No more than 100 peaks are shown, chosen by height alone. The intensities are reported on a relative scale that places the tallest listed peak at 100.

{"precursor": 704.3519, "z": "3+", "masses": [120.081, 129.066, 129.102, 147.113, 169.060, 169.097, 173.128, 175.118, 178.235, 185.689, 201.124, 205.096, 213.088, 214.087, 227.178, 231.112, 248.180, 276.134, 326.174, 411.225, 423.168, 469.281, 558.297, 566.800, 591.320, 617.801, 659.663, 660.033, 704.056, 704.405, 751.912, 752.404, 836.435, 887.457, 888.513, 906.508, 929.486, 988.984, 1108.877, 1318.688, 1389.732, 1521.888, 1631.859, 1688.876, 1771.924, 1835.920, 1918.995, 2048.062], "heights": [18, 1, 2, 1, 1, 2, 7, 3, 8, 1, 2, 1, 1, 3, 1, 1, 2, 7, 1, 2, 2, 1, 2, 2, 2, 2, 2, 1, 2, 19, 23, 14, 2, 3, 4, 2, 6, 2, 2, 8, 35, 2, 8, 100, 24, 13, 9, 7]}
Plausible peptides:
1. AGFM[Oxidation]GEIASVWPIREFER (confidence 90%)
PTMs: oxidation on M4 | Theoretical neutral mass: 2110.0306 Da | Explained intensity: 72% | Bonds covered: 9 of 17 | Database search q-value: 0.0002 | Protein: Phosphotriesterase-related protein (LOC113498045, A0A7E5VZM3) | Precursor neutral mass: 2110.034 Da | Order not shown by the fragments: A1-G2, S9-V10, W11-E17
Fragment ions: 120.081 [imm. F], 129.066 [b2], 175.118 [y1], 205.096 [internal-GF], 276.134 [b3], 423.168 [b4], 566.800 [y8++], 751.912 [y12++], 836.435 [y14-NH3++], 929.486 [y7-NH3], 1318.688 [y10], 1389.732 [y11], 1631.859 [y13], 1688.876 [y14], 1771.924 [y15-CH4SO], 1835.920 [y15], 1918.995 [y16-CH4SO]

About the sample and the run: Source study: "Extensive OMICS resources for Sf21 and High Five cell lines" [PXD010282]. The study covers Spodoptera frugiperda and Trichoplusia ni. Sample details: strain: High Five; material: cells; extract: tryptic peptides, high pH reversed-phase prefractionated; method: MaxQuant Andromeda peak list, HCD FTMS. The peptides come from proteins digested with trypsin. The software merged each recognised isotope cluster into one peak at charge 1.